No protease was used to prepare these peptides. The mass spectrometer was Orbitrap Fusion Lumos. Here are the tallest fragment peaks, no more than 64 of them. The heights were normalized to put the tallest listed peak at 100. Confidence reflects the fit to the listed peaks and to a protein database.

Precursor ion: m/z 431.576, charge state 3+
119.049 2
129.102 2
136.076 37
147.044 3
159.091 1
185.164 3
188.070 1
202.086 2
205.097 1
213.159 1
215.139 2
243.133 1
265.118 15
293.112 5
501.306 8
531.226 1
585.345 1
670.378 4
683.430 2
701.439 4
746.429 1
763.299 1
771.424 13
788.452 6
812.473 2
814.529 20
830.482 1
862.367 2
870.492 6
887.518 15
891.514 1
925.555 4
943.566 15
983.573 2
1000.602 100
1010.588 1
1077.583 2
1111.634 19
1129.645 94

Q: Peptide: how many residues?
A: 10 amino acid residues.

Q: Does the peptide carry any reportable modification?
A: None to report.

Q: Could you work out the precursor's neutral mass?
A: 1291.706 Da, which is the difference m/z − 1.00728 multiplied by 3.

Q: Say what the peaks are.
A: [(205.10, "y(1)"), (788.45, "y(6)"), (887.52, "y(7)"), (1000.60, "y(8)"), (1129.65, "y(9)"), (293.11, "b(2)"), (670.38, "y(5)-17"), (771.42, "y(6)-17"), (870.49, "y(7)-17"), (983.57, "y(8)-17"), (1111.63, "y(9)-18"), (265.12, "a(2)"), (185.16, "internal LV-28"), (213.16, "internal LV"), (215.14, "internal EL-28"), (243.13, "internal EL"), (136.08, "imm(Y)"), (159.09, "imm(W)")]

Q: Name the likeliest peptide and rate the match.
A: YELVTGRRLW
ID confidence: 0.99

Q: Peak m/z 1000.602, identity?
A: Peak m/z 1000.602 -> y(8): the last 8 residues (LVTGRRLW), charge 1+.

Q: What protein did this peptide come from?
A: AT-rich interactive domain-containing protein 5A (ARID5A, Q03989), residues 102 to 111.

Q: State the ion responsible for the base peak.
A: The m/z 1000.602 peak is y(8), meaning the last 8 residues (LVTGRRLW), charge 1+.

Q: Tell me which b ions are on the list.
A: b2.